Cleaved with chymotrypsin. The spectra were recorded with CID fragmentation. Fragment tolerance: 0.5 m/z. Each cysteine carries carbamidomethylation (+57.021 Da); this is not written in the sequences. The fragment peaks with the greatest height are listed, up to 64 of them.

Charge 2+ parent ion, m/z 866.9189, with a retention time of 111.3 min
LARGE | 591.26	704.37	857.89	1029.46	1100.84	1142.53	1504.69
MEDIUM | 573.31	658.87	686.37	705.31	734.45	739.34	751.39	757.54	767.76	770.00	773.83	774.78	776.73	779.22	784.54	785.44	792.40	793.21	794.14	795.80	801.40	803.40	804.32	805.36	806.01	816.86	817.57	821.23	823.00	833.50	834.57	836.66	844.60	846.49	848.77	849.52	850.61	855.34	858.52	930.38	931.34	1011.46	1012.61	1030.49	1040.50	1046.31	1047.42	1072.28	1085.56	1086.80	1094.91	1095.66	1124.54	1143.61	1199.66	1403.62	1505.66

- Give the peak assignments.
  m/z 591.26: y6
m/z 704.37: y7
m/z 803.40: y8
m/z 686.37: b6
m/z 801.40: b7
m/z 930.38: b8
m/z 1029.46: b9
m/z 1142.53: b10
m/z 1199.66: b11
m/z 1403.62: b13
m/z 1504.69: b14
m/z 573.31: y6-18
m/z 785.44: y8-18
m/z 1011.46: b9-18
m/z 1124.54: b10-18
m/z 857.89: p-18(2+)
m/z 705.31: y7 13C
m/z 804.32: y8 13C
m/z 931.34: b8 13C
m/z 1012.61: b9-18 13C
m/z 1030.49: b9 13C
m/z 1143.61: b10 13C
m/z 1505.66: b14 13C

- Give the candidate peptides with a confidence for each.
  LLTDDQDEVLGGM(ox)TPL
Confidence: very strong
Competing matches: n/a

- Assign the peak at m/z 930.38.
  m/z 930.38: b8, the first 8 residues (LLTDDQDE), charge 1+.